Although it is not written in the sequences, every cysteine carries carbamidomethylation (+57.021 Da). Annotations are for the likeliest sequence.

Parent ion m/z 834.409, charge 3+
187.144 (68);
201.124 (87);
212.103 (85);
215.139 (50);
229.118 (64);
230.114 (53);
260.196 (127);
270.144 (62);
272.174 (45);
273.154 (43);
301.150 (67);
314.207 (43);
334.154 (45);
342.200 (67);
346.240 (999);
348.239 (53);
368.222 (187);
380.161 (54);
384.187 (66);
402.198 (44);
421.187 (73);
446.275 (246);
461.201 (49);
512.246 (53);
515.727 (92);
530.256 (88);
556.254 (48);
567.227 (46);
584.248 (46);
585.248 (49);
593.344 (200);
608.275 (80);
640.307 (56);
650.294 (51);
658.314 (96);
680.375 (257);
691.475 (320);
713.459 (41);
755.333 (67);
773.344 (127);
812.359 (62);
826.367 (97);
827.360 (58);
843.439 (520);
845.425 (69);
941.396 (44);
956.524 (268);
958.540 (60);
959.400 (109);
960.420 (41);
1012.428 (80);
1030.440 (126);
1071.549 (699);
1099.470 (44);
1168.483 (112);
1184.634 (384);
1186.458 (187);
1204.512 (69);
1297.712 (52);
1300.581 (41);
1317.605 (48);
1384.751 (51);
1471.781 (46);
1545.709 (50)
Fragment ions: 260.20: y2 +LK, 446.28: y3 +W, 593.34: y4 +F, 680.38: y5 +S, 843.44: y6 +Y, 956.52: y7 +I, 1071.55: y8 +D, 1184.63: y9 +L, 1297.71: y10 +L, 1384.75: y11 +S, 1471.78: y12 +S, 230.11: b3 +ATG, 301.15: b4 +A, 402.20: b5 +T, 530.26: b6 +Q, 658.31: b7 +Q, 773.34: b8 +D, 959.40: b10 +AN[Deamidated], 1030.44: b11 +A, 1204.51: b13 +SS, 1545.71: b16 +LLD, 212.10: b3-H2O, 384.19: b5-H2O, 512.25: b6-H2O, 640.31: b7-H2O, 755.33: b8-H2O, 826.37: b9-H2O, 941.40: b10-H2O, 1012.43: b11-H2O, 1099.47: b12-H2O, 273.15: a4, 201.12: internal-SL, 229.12: internal-LD, 314.21: internal-SLL, 334.15: internal-FW, 342.20: internal-LLD, 421.19: internal-SFW, 584.25: internal-YSFW
Peptide: ATGATQQDAN[Deamidated]ASSLLDIYSFWLK (firm, 99%)
Theoretical neutral mass: 2500.2122 Da | Share of listed intensity explained: 61% | From protein: Nucleolar and coiled-body phosphoprotein 1 (NOLC1, Q14978) | Measured neutral mass: 2500.205 Da | Residues the ladder does not order: A1-G3, A9-N10, L22-K23

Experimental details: The sample is from Homo sapiens. Digestion of the proteins employed trypsin. The technique used to fragment the peptides was HCD.